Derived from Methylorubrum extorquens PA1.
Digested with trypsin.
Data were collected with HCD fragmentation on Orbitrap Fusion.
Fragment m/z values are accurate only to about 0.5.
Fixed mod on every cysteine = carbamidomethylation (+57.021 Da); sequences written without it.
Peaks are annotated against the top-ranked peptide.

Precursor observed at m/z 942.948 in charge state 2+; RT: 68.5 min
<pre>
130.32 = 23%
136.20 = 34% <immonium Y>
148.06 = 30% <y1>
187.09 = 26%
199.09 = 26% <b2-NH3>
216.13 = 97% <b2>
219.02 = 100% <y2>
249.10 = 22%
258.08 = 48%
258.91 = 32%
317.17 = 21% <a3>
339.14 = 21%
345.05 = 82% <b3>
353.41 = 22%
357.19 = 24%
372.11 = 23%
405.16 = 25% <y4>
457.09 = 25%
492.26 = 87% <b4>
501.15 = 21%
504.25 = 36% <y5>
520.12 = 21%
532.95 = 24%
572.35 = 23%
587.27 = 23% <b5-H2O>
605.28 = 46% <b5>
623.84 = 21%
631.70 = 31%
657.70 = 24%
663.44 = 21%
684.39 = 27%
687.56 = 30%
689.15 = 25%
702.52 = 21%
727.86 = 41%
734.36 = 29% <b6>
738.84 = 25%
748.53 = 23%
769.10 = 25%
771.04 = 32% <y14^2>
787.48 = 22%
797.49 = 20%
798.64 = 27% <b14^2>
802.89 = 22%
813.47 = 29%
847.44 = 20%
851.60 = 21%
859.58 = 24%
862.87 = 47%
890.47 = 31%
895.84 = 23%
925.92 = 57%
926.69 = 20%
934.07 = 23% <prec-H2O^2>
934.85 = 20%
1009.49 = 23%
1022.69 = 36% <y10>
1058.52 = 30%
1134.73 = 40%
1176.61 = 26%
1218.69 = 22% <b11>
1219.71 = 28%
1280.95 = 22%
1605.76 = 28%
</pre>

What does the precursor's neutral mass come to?
Evaluating 2 × (m/z − 1.00728) gives 1883.881 Da.

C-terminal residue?
E, that is, glutamate.

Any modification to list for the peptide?
No modification to report.

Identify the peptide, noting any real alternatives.
SQEFLEEGGKLYVDAAE (99%)

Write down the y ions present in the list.
y1, y2, y4, y5, y10 and y14.

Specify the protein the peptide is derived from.
Phosphomethylpyrimidine synthase (thiC, A0AAX3WLL3), residues 614 to 630.